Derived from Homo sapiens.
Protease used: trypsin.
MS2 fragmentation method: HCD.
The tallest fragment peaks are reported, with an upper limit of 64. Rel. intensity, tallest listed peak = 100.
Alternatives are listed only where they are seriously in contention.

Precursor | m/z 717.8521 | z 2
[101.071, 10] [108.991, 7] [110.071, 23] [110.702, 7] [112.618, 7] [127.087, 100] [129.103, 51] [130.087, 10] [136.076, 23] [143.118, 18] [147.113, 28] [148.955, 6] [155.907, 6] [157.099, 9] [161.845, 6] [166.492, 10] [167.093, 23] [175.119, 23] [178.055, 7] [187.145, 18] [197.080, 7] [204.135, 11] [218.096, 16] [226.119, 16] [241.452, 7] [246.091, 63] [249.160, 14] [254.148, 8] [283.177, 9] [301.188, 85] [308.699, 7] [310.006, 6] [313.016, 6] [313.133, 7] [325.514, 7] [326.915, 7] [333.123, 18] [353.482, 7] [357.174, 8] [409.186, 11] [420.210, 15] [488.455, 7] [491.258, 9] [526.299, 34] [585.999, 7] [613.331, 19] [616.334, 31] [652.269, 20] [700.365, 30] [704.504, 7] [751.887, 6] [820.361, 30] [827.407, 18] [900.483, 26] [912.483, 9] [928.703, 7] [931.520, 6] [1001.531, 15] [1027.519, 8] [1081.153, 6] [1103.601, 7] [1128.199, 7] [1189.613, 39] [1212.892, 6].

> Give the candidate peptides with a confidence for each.
1. (+43.01)-AMSTTSISSPQPGK (prob. 99%)

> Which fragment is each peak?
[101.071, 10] [immonium Q] [108.991, 7] [?] [110.071, 23] [?] [110.702, 7] [?] [112.618, 7] [?] [127.087, 100] [?] [129.103, 51] [y1-H2O] [130.087, 10] [y1-NH3] [136.076, 23] [?] [143.118, 18] [?] [147.113, 28] [y1] [148.955, 6] [?] [155.907, 6] [?] [157.099, 9] [?] [161.845, 6] [?] [166.492, 10] [?] [167.093, 23] [?] [175.119, 23] [?] [178.055, 7] [?] [187.145, 18] [?] [197.080, 7] [?] [204.135, 11] [y2] [218.096, 16] [a2] [226.119, 16] [?] [241.452, 7] [?] [246.091, 63] [b2] [249.160, 14] [?] [254.148, 8] [?] [283.177, 9] [y3-H2O] [301.188, 85] [y3] [308.699, 7] [?] [310.006, 6] [?] [313.016, 6] [?] [313.133, 7] [?] [325.514, 7] [?] [326.915, 7] [?] [333.123, 18] [b3] [353.482, 7] [?] [357.174, 8] [?] [409.186, 11] [?] [420.210, 15] [?] [488.455, 7] [?] [491.258, 9] [?] [526.299, 34] [y5] [585.999, 7] [?] [613.331, 19] [y6] [616.334, 31] [?] [652.269, 20] [?] [700.365, 30] [y7] [704.504, 7] [?] [751.887, 6] [?] [820.361, 30] [?] [827.407, 18] [?] [900.483, 26] [y9] [912.483, 9] [?] [928.703, 7] [?] [931.520, 6] [?] [1001.531, 15] [y10] [1027.519, 8] [?] [1081.153, 6] [?] [1103.601, 7] [?] [1128.199, 7] [?] [1189.613, 39] [y12] [1212.892, 6] [?].

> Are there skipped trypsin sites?
No.

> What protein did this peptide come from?
Drebrin-like protein (DBNL, Q9UJU6), residues 267 to 280.